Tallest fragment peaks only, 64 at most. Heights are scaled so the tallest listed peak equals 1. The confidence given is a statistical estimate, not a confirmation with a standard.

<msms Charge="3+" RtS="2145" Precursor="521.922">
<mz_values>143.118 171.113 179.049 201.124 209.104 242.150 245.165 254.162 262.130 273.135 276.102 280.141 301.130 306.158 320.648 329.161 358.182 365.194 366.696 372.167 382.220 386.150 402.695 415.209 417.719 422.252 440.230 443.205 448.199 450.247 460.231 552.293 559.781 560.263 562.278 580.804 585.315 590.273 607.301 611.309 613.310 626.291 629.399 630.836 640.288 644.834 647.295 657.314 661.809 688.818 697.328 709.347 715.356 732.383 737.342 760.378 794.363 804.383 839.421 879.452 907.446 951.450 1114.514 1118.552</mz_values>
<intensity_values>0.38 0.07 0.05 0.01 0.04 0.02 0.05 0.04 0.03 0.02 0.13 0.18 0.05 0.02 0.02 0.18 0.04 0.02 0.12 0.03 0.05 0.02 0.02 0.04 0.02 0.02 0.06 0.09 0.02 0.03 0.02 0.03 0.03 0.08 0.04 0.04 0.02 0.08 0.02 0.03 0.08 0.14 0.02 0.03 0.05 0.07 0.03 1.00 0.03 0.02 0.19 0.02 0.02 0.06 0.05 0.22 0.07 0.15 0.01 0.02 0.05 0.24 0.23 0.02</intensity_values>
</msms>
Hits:
1. GLAAHYFFPRQPC(+57.02) (99%)
Modifications: carbamidomethylation on C13
Matched intensity: 82%
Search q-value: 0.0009
Protein's organism: Homo sapiens
Observed mass: 1562.744 Da
Order taken from the database: G1-L2
Fragment assignments: 179.049 is y1; 276.102 is y2; 560.263 is y4; 657.314 is y5; 329.161 is y5²⁺; 804.383 is y6; 402.695 is y6²⁺; 951.450 is y7; 1114.514 is y8; 626.291 is y9²⁺; 661.809 is y10²⁺; 697.328 is y11²⁺; 171.113 is b2; 242.150 is b3; 450.247 is b5; 613.310 is b6; 760.378 is b7; 907.446 is b8; 580.804 is b10²⁺; 644.834 is b11²⁺; 386.150 is y3-H2O; 640.288 is y5-NH3; 320.648 is y5-NH3²⁺; 688.818 is y11-NH3²⁺; 143.118 is a2; 422.252 is a5; 585.315 is a6; 732.383 is a7; 879.452 is a8; 209.104 is internal-AH; 254.162 is internal-PR; 273.135 is internal-HY-CO; 280.141 is internal-AAH; 301.130 is internal-HY; 372.167 is internal-AHY; 382.220 is internal-PRQ; 443.205 is internal-AAHY; 448.199 is internal-HYF

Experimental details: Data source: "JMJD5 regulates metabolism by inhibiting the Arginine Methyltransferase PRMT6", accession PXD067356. Species in the dataset: Homo sapiens and Mus musculus. Sample details: genotype: JMJD5 catalytically dead mutant. Cleavage enzyme: trypsin. The measurements used Orbitrap Fusion Lumos as the mass spectrometer and HCD for fragmentation.